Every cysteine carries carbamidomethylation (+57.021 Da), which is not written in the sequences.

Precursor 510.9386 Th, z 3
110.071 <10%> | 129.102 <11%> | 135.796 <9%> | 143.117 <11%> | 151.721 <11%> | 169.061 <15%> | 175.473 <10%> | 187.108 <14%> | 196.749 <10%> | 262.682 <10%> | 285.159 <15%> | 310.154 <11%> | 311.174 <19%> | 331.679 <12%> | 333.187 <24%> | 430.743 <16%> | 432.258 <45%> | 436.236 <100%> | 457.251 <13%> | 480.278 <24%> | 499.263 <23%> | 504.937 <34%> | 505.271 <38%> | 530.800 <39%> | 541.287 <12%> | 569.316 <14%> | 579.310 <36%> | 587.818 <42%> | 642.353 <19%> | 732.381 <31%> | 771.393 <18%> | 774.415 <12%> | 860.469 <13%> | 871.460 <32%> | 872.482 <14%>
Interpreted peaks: {"333.19": "y3 +ASR", "432.26": "y4 +V", "569.32": "y5 +H", "285.16": "y5++", "732.38": "y6 +Y", "860.47": "y7 +K", "430.74": "y7++", "480.28": "y8++ +V", "530.80": "y9++ +T", "587.82": "y10++ +N", "579.31": "y10-NH3++", "169.06": "b2-H2O", "504.94": "parent-H2O+++", "505.27": "parent-NH3+++", "110.07": "immonium H"}
Candidate peptides:
1) EGGLNTVKYHVASR | 0.99
Mods: none | Calculated monoisotopic mass: 1529.7950 Da | Precursor mass error: -0.7 ppm | Matched intensity: 52% | From protein: Beta-1,4-galactosyltransferase 7 (B4GALT7, Q9UBV7) | Species: Homo sapiens | Residues the ladder does not order: E1-L4, A12-R14

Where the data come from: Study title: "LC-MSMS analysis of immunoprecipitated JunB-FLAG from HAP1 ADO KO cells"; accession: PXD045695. Sample species: Homo sapiens. Conditions of this sample: strain: HAP1; material: cells; genotype: ADO knockout, transfected with JUNB-FLAG plasmid; health: chronic myelogenous leukemia derived cell line; treatment: non-targeting control siRNA; dose: 25 nM siRNA; medium: IMDM; extract: JUNB-FLAG immunoprecipitation (Flag-Trap), Arg-C digest. MS2 spectra: HCD, acquired on Orbitrap Eclipse.